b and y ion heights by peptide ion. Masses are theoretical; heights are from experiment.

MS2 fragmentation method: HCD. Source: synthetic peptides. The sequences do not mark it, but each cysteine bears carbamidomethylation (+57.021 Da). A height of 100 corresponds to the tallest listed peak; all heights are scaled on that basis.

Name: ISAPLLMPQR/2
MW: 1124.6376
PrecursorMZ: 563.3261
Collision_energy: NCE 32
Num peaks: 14
175.119 9 y1
201.123 16 b2
272.160 3 b3
369.213 4 b4
400.230 52 y3
427.749 100 y7(2+)
463.268 15 y8(2+)
482.297 3 b5
531.271 56 y4
644.355 86 y5
757.439 37 y6
854.492 100 y7
925.529 24 y8
1012.561 35 y9

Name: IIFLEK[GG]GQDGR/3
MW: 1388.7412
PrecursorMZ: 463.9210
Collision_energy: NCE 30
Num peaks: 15
175.119 17 y1
227.175 51 b2
232.140 42 y2
347.167 42 y3
374.244 10 b3
387.696 17 y6(2+)
452.218 25 y7(2+)
475.226 14 y4
508.760 47 y8(2+)
532.247 100 y5
582.294 77 y9(2+)
638.836 17 y10(2+)
774.385 55 y6
903.428 76 y7
1016.512 23 y8

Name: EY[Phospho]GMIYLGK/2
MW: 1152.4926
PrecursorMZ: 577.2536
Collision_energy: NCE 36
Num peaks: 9
147.113 50 y1
204.134 100 y2
317.218 70 y3
373.080 4 b2
430.101 10 b3
480.282 53 y4
561.141 5 b4
593.366 15 y5
781.428 13 y7

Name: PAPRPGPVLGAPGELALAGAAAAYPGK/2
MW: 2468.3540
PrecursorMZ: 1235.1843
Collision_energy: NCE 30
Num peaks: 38
147.113 5 y1
204.134 8 y2
301.187 100 y3
422.251 7 b4
464.250 35 y4
535.287 13 y5
606.325 11 y6
648.857 3 b14(2+)
677.362 8 y7
705.399 4 b15(2+)
740.917 16 b16(2+)
748.399 3 y8
772.446 3 b8
797.459 10 b17(2+)
805.420 8 y9
832.978 13 b18(2+)
861.489 15 b19(2+)
876.457 9 y10
885.531 6 b9
897.007 26 b20(2+)
932.526 27 b21(2+)
942.552 3 b10
968.044 30 b22(2+)
989.541 7 y11
1003.563 26 b23(2+)
1013.589 19 b11
1060.579 1 y12
1085.094 19 b24(2+)
1151.139 6 y25(2+)
1167.663 1 b13
1173.663 2 y13
1296.706 6 b14
1409.790 5 b15
1456.779 3 y16
1480.827 4 b16
1593.911 5 b17
1664.948 5 b18
1935.081 2 b22

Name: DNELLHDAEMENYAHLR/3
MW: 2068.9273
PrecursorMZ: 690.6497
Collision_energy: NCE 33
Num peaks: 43
175.119 30 y1
213.135 16 y3(2+)
230.077 57 b2
248.653 13 y4(2+)
288.203 27 y2
330.185 15 y5(2+)
359.120 67 b3
387.206 14 y6(2+)
425.262 60 y3
451.728 7 y7(2+)
454.709 3 b8(2+)
472.204 21 b4
496.299 100 y4
517.248 9 y8(2+)
519.230 7 b9(2+)
581.769 2 y9(2+)
584.751 2 b10(2+)
585.288 6 b5
617.288 4 y10(2+)
649.272 3 b11(2+)
659.362 53 y5
674.801 9 y11(2+)
706.293 3 b12(2+)
722.347 11 b6
743.331 64 y12(2+)
773.405 75 y6
787.825 3 b13(2+)
799.873 24 y13(2+)
837.374 13 b7
856.415 12 y14(2+)
891.873 2 b15(2+)
902.448 40 y7
908.411 20 b8
920.936 8 y15(2+)
1033.488 20 y8
1037.453 60 b9
1162.531 8 y9
1168.494 18 b10
1233.568 12 y10
1297.536 13 b11
1348.595 15 y11
1411.579 10 b12
1645.680 1 b14